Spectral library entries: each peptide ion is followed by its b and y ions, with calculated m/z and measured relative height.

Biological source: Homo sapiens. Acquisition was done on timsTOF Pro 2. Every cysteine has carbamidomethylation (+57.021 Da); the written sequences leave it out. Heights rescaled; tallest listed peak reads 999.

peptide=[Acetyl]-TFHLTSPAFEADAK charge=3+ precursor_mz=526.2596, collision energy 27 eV
413.708: 593 b7 2+
424.711: 637 y8 2+
587.282: 626 b10 2+
680.314: 999 b12 2+
680.325: 659 y6
717.357: 571 y13 2+
751.362: 285 y7
826.409: 538 b7

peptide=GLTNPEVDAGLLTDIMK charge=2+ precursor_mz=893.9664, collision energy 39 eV
386.203: 523 b4
483.256: 767 b5
607.312: 801 y5
612.299: 697 b6
711.367: 534 b7
720.396: 569 y6
826.394: 999 b8
833.480: 558 y7
890.502: 325 y8
897.431: 279 b9
961.539: 418 y9
1076.566: 779 y10
1175.634: 755 y11
1180.621: 500 b12
1281.668: 593 b13
1304.677: 128 y12
1401.729: 743 y13

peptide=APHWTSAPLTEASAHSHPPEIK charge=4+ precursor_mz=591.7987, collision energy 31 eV
260.197: 277 y2
292.176: 254 y5 2+
297.145: 59 b5 2+
306.156: 62 b3
376.180: 215 b7 2+
404.222: 82 y7 2+
424.706: 229 b8 2+
472.751: 181 y8 2+
486.292: 138 y4
492.235: 220 b4
508.270: 62 y9 2+
531.772: 257 b10 2+
551.786: 282 y10 2+
583.345: 217 y5
587.304: 612 y11 2+
593.283: 28 b5
651.826: 517 y12 2+
675.328: 251 b13 2+
680.315: 347 b6
702.349: 920 y13 2+
720.404: 186 y6
751.352: 999 b7
758.891: 169 y14 2+
807.418: 262 y15 2+
807.436: 164 y7
848.405: 113 b8
891.421: 206 b17 2+
944.495: 124 y8
961.489: 186 b9
1015.532: 65 y9
1102.564: 65 y10
1173.601: 102 y11

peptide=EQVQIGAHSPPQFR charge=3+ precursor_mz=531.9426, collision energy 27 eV
258.108: 49 b2
432.222: 233 b8 2+
434.725: 247 y7 2+
470.243: 194 y8 2+
498.754: 485 y9 2+
547.299: 126 y4
555.296: 509 y10 2+
619.325: 340 y11 2+
644.352: 393 y5
668.860: 999 y12 2+
731.383: 412 y6
732.889: 335 y13 2+
868.442: 369 y7
939.480: 112 y8
996.501: 179 y9

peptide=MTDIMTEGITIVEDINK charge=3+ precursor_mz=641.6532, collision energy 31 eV
261.156: 350 y2
348.122: 482 b3
415.735: 413 y7 2+
461.206: 454 b4
489.267: 321 y4
592.247: 115 b5
618.309: 999 y5
666.356: 161 y12 2+
693.295: 247 b6
717.378: 850 y6
731.877: 350 y13 2+
822.337: 75 b7
830.462: 385 y7
879.359: 465 b8
931.509: 431 y8
992.443: 57 b9
1093.490: 241 b10
1101.615: 287 y10

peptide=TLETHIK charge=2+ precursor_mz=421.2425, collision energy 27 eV
215.139: 94 b2
260.197: 80 y2
397.256: 226 y3
498.303: 167 y4
582.288: 175 b5
627.346: 999 y5
695.372: 40 b6
740.430: 299 y6